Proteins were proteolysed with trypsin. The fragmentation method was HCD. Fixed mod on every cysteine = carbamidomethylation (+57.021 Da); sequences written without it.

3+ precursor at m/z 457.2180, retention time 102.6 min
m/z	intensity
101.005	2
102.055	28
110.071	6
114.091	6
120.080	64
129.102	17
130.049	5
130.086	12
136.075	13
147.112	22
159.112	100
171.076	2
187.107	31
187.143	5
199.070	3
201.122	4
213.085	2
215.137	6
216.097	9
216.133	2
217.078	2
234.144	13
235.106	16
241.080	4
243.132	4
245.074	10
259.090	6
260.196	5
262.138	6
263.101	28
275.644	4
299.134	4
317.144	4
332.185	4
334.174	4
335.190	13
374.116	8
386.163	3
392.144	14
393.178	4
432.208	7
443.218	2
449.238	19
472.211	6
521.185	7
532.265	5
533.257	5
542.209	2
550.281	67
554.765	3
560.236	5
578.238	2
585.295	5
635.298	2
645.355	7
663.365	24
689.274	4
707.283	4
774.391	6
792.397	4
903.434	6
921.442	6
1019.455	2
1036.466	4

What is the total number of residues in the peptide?
The peptide is 12 residues long.

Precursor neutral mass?
Result 1368.632 Da; calc: (m/z − 1.00728) × 3.

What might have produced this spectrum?
* SVFDEELTNTSK | 0.99

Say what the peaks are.
159.112 (a2); 550.281 (y5); 120.080 (Imm-F); 187.107 (b2); 102.055 (Imm-E); 263.101 (internal-FD); 663.365 (y6); 147.112 (y1); 449.238 (y4); 129.102 (y1-H2O); 235.106 (internal-FD-CO); 392.144 (internal-FDE); 335.190 (y3); 234.144 (y2); 130.086 (y1-NH3); 245.074 (internal-DE); 216.097 (internal-TN); 374.116 (internal-DEE); 645.355 (y6-H2O); 432.208 (y4-NH3); 521.185 (internal-FDEE); 215.137 (internal-LT); 903.434 (y8-H2O); 774.391 (y7-H2O); 259.090 (internal-EE); 921.442 (y8); 533.257 (y5-NH3); 532.265 (y5-H2O); 560.236 (b5-H2O); 187.143 (internal-LT-CO); 689.274 (b6-H2O); 1036.466 (y9); 299.134 (internal-TNT-H2O); 241.080 (internal-EE-H2O); 332.185 (y6++); 317.144 (internal-TNT); 707.283 (b6); 334.174 (b3); 275.644 (y5++); 792.397 (y7); 243.132 (internal-EL); 1019.455 (y9-NH3); 216.133 (y2-H2O); 578.238 (b5)

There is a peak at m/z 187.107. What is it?
The signal at m/z 187.107 corresponds to b2, namely the first 2 residues (SV), charge 1+.

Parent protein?
Probable ATP-dependent RNA helicase DDX27 (DDX27, Q96GQ7), residues 715 to 726.

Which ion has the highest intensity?
At m/z 159.112 the ion is a2, which denotes the first 2 residues (SV), charge 1+, minus CO.

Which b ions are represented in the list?
b2, b3, b5 and b6.